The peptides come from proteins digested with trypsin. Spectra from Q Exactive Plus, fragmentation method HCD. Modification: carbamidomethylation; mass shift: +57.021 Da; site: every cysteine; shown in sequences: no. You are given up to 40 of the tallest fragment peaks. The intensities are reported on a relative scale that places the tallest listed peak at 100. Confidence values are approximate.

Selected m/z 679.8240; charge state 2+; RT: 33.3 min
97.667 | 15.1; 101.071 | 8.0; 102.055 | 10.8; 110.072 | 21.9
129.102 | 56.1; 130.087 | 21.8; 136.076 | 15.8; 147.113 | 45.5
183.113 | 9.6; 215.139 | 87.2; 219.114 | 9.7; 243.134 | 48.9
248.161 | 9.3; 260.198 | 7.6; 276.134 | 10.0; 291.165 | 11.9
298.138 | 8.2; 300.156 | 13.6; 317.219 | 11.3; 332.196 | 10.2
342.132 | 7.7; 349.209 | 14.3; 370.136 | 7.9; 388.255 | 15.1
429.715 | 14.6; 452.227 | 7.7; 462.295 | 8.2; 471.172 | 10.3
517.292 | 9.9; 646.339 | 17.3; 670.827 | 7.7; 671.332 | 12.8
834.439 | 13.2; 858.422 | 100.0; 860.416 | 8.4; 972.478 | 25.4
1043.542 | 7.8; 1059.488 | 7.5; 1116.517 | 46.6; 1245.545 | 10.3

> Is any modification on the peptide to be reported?
Yes, modified as follows: deamidation on Q8.

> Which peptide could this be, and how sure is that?
IEGSNPDQ[Deamidated]EAGIK
Confidence in the match: near certain, 99%

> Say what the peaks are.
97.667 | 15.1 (?); 101.071 | 8.0 (?); 102.055 | 10.8 (imm E); 110.072 | 21.9 (?)
129.102 | 56.1 (y1-H2O); 130.087 | 21.8 (y1-NH3); 136.076 | 15.8 (?); 147.113 | 45.5 (y1)
183.113 | 9.6 (?); 215.139 | 87.2 (a2); 219.114 | 9.7 (?); 243.134 | 48.9 (b2)
248.161 | 9.3 (?); 260.198 | 7.6 (y2); 276.134 | 10.0 (?); 291.165 | 11.9 (?)
298.138 | 8.2 (?); 300.156 | 13.6 (b3); 317.219 | 11.3 (y3); 332.196 | 10.2 (?)
342.132 | 7.7 (int(PDQ[Deamidated])); 349.209 | 14.3 (?); 370.136 | 7.9 (?); 388.255 | 15.1 (y4)
429.715 | 14.6 (y8++); 452.227 | 7.7 (?); 462.295 | 8.2 (?); 471.172 | 10.3 (int(PDQ[Deamidated]E))
517.292 | 9.9 (y5); 646.339 | 17.3 (y6); 670.827 | 7.7 (prec-H2O++); 671.332 | 12.8 (?)
834.439 | 13.2 (?); 858.422 | 100.0 (y8); 860.416 | 8.4 (?); 972.478 | 25.4 (?)
1043.542 | 7.8 (?); 1059.488 | 7.5 (y10); 1116.517 | 46.6 (y11); 1245.545 | 10.3 (y12)